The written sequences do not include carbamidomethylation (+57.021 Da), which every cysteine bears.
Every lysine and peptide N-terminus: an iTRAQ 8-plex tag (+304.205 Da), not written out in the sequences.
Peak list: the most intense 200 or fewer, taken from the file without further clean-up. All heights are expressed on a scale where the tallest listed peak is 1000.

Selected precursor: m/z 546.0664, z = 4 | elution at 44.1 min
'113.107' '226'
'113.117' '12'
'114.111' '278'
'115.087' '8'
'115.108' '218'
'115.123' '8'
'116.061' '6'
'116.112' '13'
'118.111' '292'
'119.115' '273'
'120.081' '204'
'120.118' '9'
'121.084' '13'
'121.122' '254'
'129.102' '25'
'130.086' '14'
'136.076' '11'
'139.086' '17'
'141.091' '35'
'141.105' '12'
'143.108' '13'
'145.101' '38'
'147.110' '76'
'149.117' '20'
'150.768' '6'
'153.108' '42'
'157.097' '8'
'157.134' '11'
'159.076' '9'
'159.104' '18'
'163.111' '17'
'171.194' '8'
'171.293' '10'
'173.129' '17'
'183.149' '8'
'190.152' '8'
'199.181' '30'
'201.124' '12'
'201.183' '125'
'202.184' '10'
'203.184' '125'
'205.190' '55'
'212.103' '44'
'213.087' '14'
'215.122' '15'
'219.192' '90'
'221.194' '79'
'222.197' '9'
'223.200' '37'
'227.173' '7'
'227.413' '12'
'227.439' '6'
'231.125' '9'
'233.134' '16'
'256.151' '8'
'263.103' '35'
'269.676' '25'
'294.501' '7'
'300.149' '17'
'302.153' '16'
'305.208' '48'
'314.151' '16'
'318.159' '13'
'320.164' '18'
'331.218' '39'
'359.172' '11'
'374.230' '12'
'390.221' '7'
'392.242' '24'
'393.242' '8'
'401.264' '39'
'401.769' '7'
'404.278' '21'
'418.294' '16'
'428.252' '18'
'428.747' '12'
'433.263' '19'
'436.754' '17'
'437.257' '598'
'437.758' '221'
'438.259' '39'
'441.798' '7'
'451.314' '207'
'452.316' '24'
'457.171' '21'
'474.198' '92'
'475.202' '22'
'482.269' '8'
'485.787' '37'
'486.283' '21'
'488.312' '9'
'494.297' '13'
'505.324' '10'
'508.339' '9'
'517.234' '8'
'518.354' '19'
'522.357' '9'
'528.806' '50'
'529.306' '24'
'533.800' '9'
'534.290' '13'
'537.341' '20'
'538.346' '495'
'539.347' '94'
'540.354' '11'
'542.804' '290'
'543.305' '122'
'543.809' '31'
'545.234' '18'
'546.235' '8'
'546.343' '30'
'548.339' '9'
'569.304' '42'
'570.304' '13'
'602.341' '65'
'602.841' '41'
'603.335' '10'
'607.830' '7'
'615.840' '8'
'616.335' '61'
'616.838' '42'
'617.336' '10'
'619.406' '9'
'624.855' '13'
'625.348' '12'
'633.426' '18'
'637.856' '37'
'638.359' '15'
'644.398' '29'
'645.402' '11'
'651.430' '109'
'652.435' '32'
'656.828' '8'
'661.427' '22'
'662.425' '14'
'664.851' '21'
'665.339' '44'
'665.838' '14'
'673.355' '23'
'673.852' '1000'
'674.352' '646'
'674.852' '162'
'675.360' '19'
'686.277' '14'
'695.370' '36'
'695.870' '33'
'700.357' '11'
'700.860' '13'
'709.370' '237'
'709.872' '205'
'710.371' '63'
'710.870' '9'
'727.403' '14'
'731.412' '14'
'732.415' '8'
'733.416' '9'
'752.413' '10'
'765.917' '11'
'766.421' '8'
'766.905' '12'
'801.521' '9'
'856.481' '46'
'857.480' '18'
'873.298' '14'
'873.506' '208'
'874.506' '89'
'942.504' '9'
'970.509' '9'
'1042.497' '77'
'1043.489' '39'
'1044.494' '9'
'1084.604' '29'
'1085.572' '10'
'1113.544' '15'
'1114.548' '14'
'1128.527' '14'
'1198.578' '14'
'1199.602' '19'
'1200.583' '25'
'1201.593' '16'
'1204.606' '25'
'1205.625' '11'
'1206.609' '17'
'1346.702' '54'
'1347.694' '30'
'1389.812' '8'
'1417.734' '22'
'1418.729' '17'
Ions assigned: tag reporter (113.107) | tag reporter (113.117) | tag reporter (114.111) | tag reporter (115.108) | tag reporter (116.112) | tag reporter (118.111) | tag reporter (119.115) | tag reporter (120.118) | tag reporter (121.122) | internal IS-CO (173.129) | internal LI-CO (199.181) | internal IS (201.124) | internal PN (212.103) | internal PD (213.087) | internal LI (227.173) | internal FD (263.103) | y(2)++ (269.676) | b(3)++ (331.218) | internal PNF (359.172) | b(1)+ (392.242) | b(1)+ M+1 (393.242) | b(5)-H2O++ (428.252) | b(5)-NH3++ (428.747) | b(5)++ (437.257) | b(5)++ M+1 (437.758) | b(5)++ M+2 (438.259) | y(1)+ (451.314) | y(1)+ M+1 (452.316) | internal DPNF (474.198) | internal DPNF M+1 (475.202) | internal LRPD (482.269) | b(6)++ (485.787) | b(2)+ (505.324) | b(7)-H2O++ (533.800) | b(7)-NH3++ (534.290) | y(2)+ (538.346) | y(2)+ M+1 (539.347) | y(2)+ M+2 (540.354) | b(7)++ (542.804) | b(7)++ M+1 (543.305) | b(7)++ M+2 (543.809) | internal PNFDA (545.234) | internal PNFDA M+1 (546.235) | b(8)-NH3++ (607.830) | b(8)++ (616.335) | b(8)++ M+1 (616.838) | b(8)++ M+2 (617.336) | a(3)+ (633.426) | b(3)-NH3+ (644.398) | b(3)-NH3+ M+1 (645.402) | y(3)+ (651.430) | y(3)+ M+1 (652.435) | b(3)+ (661.427) | b(3)+ M+1 (662.425) | b(9)-H2O++ (664.851) | b(9)-NH3++ (665.339) | b(9)-NH3++ M+1 (665.838) | b(9)++ (673.852) | b(9)++ M+1 (674.352) | b(9)++ M+2 (674.852) | internal PDPNFD (686.277) | b(10)-H2O++ (700.357) | b(10)-NH3++ (700.860) | b(10)++ (709.370) | b(10)++ M+1 (709.872) | b(10)++ M+2 (710.371) | b(10)++ M+3 (710.870) | y(11)-NH3++ (752.413) | b(11)++ (765.917) | b(11)++ M+1 (766.421) | b(5)-NH3+ (856.481) | b(5)-NH3+ M+1 (857.480) | b(5)+ (873.506) | b(5)+ M+1 (874.506) | b(7)+ (1084.604) | b(9)+ (1346.702) | b(9)+ M+1 (1347.694) | b(10)+ (1417.734) | b(10)+ M+1 (1418.729)
Candidate peptides:
1. SLRPDPNFDALISK (0.99)
PTMs: only the fixed ones
Molecular formula: C84[13C]14H161N25[15N]2O28
Theoretical neutral mass: 2180.2415 Da
Observed mass: 2180.236 Da

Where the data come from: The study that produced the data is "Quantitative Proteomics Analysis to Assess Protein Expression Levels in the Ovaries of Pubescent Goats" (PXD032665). The sample analysed here came from Capra hircus. Sample details: strain: Anhui white goat; material: ovary; itraq mix: prepubertal and pubertal ovaries. The peptides result from digestion with trypsin. Instrument used: Q Exactive HF.